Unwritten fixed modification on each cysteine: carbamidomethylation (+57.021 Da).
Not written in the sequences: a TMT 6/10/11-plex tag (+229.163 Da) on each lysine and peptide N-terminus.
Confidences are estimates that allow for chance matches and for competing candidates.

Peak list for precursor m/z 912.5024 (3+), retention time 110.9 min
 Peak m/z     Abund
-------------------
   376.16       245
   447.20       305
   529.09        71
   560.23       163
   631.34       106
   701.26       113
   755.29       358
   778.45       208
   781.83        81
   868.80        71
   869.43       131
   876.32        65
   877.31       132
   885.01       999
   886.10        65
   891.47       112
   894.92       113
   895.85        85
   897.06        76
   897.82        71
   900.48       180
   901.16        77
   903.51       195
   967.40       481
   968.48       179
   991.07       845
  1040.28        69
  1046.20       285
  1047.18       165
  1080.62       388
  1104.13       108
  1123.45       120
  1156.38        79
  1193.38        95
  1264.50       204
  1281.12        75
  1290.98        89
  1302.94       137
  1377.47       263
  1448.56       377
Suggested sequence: MNVLNLLEEVLRDPDLLPQER
Certainty: fairly high
Modifications: only the fixed ones
Calculated monoisotopic mass: 2734.4890 Da
Error: -1.3 ppm
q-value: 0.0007
Protein match: Ras-specific guanine nucleotide-releasing factor 2 (Rasgrf2, P70392)
Residues: 893-913
Species: Mus musculus
Residues whose order the peaks leave open: M1-D13, P14-D15, P18-E20
Fragment matches: 885.01 = b13^2, 991.07 = b15^2, 967.40 = y8, 755.29 = y6, 447.20 = a2, 968.48 = y8+i, 1104.13 = b17^2, 1281.12 = b20^2, 529.09 = y4

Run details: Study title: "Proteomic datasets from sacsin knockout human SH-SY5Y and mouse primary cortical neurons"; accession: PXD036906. Derived from Mus musculus. The protease used was trypsin. Fragmentation: CID. Fragment tolerance: 0.5 m/z.